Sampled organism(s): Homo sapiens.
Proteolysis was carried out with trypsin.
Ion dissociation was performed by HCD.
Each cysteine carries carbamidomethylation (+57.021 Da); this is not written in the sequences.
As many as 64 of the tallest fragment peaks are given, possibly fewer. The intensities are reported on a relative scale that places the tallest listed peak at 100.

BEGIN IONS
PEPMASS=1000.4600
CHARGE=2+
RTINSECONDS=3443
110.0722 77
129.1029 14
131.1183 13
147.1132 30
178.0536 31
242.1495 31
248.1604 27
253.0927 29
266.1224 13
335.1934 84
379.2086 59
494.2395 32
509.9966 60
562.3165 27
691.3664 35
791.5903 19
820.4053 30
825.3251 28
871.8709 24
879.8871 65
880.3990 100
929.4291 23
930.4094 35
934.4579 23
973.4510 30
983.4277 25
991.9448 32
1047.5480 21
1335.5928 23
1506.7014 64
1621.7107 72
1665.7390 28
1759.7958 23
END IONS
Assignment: IQHN(+0.98)GNCQLNEENLSTK
Conf.: 0.99
PTMs: deamidation on N4 | Precursor error: -0.5 ppm | Backbone bonds with an ion: 12 of 16 | Protein: Splicing regulatory glutamine/lysine-rich protein 1 (SREK1, Q8WXA9) | Protein positions: 488-504 | Taxon: Homo sapiens | Neutral mass: 1998.905 Da | Residues the ladder does not order: I1-Q2, G5-C7, N13-L14
What each peak is:
110.07: Imm-H
129.10: y1-H2O
147.11: y1
242.15: b2
248.16: y2
253.09: internal-HN(+0.98)
335.19: y3
379.21: b3
494.24: b4
562.32: y5
691.37: y6
820.41: y7
825.33: b7
879.89: y15(2+)
934.46: y8
991.94: parent-NH3(2+)
1047.55: y9
1506.70: y13
1621.71: y14
1665.74: b14